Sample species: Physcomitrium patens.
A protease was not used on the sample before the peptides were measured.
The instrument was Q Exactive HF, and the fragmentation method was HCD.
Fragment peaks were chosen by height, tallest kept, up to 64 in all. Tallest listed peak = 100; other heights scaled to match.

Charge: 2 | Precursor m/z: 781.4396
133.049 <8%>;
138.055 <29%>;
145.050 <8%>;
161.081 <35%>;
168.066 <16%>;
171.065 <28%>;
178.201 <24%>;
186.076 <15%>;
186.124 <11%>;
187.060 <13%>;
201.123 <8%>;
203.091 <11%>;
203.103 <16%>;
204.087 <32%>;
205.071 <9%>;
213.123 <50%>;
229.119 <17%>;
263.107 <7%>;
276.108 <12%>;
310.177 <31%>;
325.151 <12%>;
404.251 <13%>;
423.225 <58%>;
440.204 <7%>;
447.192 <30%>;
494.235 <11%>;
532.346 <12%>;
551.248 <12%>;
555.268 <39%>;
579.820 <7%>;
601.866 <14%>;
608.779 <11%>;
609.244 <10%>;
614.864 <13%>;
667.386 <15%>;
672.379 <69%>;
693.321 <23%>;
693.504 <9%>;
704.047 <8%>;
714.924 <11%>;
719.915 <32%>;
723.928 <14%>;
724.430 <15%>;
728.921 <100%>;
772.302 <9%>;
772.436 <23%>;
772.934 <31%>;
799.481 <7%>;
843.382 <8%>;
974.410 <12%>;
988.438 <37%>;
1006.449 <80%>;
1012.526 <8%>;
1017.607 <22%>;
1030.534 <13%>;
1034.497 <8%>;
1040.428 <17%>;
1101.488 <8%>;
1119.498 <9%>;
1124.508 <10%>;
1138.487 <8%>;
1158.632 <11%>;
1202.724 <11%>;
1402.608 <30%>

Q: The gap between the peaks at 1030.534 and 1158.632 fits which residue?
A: The step is 128.098; lysine (K) has residue mass 128.095 and matches it.

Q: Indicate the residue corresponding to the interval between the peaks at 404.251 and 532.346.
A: gap=128.095; residue=lysine (K); residue mass=128.095

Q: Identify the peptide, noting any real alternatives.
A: DLMGKGNSKVKGKIS (0.99)

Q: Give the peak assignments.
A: 404.251 y4, 532.346 y5, 1017.607 y10, 1202.724 y12, 601.866 y12++, 667.386 y13++, 723.928 y14++, 229.119 b2, 1030.534 b10, 1158.632 b11, 579.820 b11++, 672.379 b13++, 728.921 b14++, 714.924 y14-H2O++, 1012.526 b10-H2O, 719.915 b14-H2O++, 201.123 a2, 772.436 parent-H2O++, 772.934 parent-NH3++, 724.430 y14++ 13C

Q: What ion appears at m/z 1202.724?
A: For m/z 1202.724, the assignment is y12: the last 12 residues (GKGNSKVKGKIS), charge 1+.